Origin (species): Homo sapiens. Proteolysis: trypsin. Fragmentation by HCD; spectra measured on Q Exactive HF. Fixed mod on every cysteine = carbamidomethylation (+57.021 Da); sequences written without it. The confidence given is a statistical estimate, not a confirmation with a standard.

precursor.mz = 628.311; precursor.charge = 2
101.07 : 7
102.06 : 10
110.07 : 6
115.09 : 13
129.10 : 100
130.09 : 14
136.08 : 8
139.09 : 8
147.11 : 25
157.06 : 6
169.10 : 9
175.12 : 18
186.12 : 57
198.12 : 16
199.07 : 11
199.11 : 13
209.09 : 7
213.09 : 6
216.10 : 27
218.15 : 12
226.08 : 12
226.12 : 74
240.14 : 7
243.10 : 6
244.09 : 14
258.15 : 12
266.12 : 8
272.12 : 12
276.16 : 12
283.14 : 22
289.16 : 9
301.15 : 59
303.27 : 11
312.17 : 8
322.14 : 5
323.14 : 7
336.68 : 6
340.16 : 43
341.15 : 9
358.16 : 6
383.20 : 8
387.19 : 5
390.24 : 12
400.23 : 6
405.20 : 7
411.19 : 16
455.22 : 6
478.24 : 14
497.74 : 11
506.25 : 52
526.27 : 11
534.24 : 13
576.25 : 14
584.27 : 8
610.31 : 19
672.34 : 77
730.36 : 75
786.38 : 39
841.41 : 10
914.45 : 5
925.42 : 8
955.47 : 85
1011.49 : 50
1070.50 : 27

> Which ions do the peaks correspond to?
129.10 y1-H2O | 955.47 y8 | 730.36 y6 | 301.15 b3 | 186.12 b2 | 1070.50 y9 | 147.11 y1 | 283.14 b3-H2O | 130.09 y1-NH3 | 478.24 y8++ | 534.24 y4 | 258.15 y2-H2O | 276.16 y2 | 526.27 b5 | 841.41 y7-NH3 | 102.06 immonium E | 169.10 b2-NH3 | 312.17 b6++ | 405.20 y3 | 101.07 immonium Q | 455.22 internal PVEE | 358.16 internal VEE | 387.19 y3-H2O

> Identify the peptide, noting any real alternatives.
1. GKDPQPVEEEK (confidence 0.99)
Probable co-eluting peptide: NEPQNPGANSAR/2 at m/z 627.80, with 175.12 y1 | 244.09 b2 | 672.34 y7 | 786.38 y8 | 914.45 y9 | 1011.49 y10